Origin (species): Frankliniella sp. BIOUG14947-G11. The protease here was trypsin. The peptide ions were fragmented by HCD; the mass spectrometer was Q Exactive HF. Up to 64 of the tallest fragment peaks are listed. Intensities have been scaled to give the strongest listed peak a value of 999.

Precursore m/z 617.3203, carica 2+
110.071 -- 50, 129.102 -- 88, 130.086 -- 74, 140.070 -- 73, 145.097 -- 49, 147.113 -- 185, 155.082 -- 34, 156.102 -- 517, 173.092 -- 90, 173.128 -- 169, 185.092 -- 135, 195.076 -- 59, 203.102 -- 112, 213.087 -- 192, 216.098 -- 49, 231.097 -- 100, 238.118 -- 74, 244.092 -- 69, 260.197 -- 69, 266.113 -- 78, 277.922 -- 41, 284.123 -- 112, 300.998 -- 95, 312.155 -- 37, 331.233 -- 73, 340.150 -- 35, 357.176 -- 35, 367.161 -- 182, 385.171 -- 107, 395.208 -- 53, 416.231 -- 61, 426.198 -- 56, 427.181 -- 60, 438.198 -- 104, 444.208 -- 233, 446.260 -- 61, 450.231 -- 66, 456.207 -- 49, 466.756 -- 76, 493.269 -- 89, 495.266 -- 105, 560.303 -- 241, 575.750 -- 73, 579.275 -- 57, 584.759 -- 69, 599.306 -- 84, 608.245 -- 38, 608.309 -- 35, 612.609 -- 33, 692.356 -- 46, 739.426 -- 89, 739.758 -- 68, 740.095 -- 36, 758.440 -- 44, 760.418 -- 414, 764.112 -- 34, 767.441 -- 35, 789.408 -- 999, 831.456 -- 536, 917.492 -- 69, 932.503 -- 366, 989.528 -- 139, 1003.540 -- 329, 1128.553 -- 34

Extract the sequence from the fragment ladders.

Since the precursor at m/z 617.3203 has charge 2+, its neutral mass is 1232.626 Da.

y series, C-terminal end first, starting from the mass of water plus a proton (19.018):
y1 147.113: +128.095 = K
y2 260.197: +113.084 = L/I
y3 331.233: +71.036 = A
y4 446.260: +115.027 = D
y5 560.303: +114.043 = N
y(n) 760.418: +200.115 = possibly L/I + S, or T + V (order not shown)
y(n) 831.456: +71.038 = A
y(n) 932.503: +101.047 = T
y(n) 1003.540: +71.037 = A
Interval from the last y ion to the full peptide (MH+): 230.09 = possibly E + T, or M + V (order not shown)

These singly charged ions give only part of the sequence: <gap 230.09>ATA<gap 200.115>NDALK. L stands for leucine or isoleucine, which have the same mass.

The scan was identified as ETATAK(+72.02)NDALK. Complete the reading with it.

ET weighs 230.090, for the gap of 230.09.
K(+72.02) weighs 200.116, for the gap of 200.115.
Its calculated mass is 1232.625 Da, and the precursor gives 1232.626.

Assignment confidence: probable, 90%
Labelled peaks:
mz,ion
147.113,y1
260.197,y2
331.233,y3
446.260,y4
560.303,y5
760.418,y6
831.456,y7
416.231,y7²⁺
932.503,y8
466.756,y8²⁺
1003.540,y9
231.097,b2
129.102,y1-H2O
130.086,y1-NH3
493.269,y9-H2O²⁺
213.087,b2-H2O
284.123,b3-H2O
385.171,b4-H2O
456.207,b5-H2O
203.102,a2
608.309,parent-H2O²⁺
145.097,int(TA-CO)
155.082,int(TA-H2O)
173.092,int(TA)